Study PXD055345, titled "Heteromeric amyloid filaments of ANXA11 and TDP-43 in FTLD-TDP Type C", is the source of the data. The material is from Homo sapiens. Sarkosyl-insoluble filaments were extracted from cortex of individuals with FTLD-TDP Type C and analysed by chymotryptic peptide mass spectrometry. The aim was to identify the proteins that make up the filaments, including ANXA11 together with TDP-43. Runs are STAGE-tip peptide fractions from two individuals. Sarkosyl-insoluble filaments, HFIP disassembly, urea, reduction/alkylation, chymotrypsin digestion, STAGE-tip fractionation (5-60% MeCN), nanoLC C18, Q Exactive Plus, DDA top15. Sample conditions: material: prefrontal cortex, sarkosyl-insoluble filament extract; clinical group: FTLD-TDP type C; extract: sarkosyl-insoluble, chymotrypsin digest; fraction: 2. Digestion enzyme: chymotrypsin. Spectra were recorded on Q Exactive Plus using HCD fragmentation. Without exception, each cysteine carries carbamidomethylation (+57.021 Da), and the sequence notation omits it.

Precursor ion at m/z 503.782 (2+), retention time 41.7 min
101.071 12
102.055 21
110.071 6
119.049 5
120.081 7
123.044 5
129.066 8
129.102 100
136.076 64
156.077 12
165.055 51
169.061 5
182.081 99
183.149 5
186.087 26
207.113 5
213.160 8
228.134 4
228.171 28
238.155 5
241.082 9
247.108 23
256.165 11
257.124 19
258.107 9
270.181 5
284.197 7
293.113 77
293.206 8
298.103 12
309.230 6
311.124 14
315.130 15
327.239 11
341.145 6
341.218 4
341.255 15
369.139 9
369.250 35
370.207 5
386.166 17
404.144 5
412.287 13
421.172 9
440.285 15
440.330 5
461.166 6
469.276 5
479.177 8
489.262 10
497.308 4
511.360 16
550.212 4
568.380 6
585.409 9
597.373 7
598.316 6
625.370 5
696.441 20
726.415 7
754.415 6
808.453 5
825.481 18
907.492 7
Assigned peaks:
- y1 +Y, 182.081
- y2 +E, 311.124
- y8, 907.492
- b2 +VK, 228.171
- b3 +V, 327.239
- b5 +LA, 511.360
- b6 +G, 568.380
- b7 +Q, 696.441
- b8 +E, 825.481
- y2-H2O, 293.113
- y3-H2O, 421.172
- y4-NH3, 479.177
- y5-NH3, 550.212
- b3-H2O, 309.230
- b8-NH3, 808.453
- int(AG), 129.066
- int(GQ), 186.087
- int(VL), 213.160
- int(AGQ), 257.124
- int(QE), 258.107
- int(VLA), 284.197
- int(GQE), 315.130
- int(VLAG), 341.218
- int(KVL), 341.255
- int(LAGQ), 370.207
- int(AGQE), 386.166
- imm(Q), 101.071
- imm(E), 102.055
- imm(Y), 136.076
Matches: {"VKVLAGQEY": "99%"}
Modified residues: none | Chemical formula: C46H75N11O14 | Share of listed intensity explained: 56% | Cleavages seen: 7 of 8 | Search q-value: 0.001 | Species: Homo sapiens | Peptide ends: one end was not made by the enzyme